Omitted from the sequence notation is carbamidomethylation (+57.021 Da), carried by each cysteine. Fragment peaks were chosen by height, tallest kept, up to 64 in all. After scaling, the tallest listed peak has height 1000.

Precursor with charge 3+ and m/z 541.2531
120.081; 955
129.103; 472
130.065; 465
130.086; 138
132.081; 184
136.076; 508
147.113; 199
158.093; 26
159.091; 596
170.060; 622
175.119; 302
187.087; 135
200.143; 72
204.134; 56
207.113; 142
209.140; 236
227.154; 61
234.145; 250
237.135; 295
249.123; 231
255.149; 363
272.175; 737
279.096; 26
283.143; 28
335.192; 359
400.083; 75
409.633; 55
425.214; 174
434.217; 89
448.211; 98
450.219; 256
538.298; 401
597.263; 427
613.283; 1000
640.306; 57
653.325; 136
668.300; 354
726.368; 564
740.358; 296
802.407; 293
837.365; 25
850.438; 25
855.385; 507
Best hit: HVSSADAVDSDLSYR (99%)
Modifications: none
Mass error: -0.3 ppm
Matched intensity: 30%
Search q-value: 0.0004
Precursor neutral mass: 1620.737 Da
Peak assignments:
120.081; 955 <?>
129.103; 472 <?>
130.065; 465 <?>
130.086; 138 <?>
132.081; 184 <?>
136.076; 508 <imm Y>
147.113; 199 <?>
158.093; 26 <y1-17>
159.091; 596 <?>
170.060; 622 <?>
175.119; 302 <y1>
187.087; 135 <?>
200.143; 72 <?>
204.134; 56 <?>
207.113; 142 <?>
209.140; 236 <a2>
227.154; 61 <?>
234.145; 250 <?>
237.135; 295 <b2>
249.123; 231 <?>
255.149; 363 <?>
272.175; 737 <?>
279.096; 26 <?>
283.143; 28 <?>
335.192; 359 <?>
400.083; 75 <?>
409.633; 55 <?>
425.214; 174 <y3>
434.217; 89 <?>
448.211; 98 <?>
450.219; 256 <?>
538.298; 401 <y4>
597.263; 427 <b6>
613.283; 1000 <?>
640.306; 57 <a7>
653.325; 136 <y5>
668.300; 354 <b7>
726.368; 564 <?>
740.358; 296 <y6>
802.407; 293 <?>
837.365; 25 <?>
850.438; 25 <?>
855.385; 507 <y7>

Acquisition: Taxonomy: Arabidopsis thaliana. For digestion, trypsin was used. Source instrument: Q Exactive.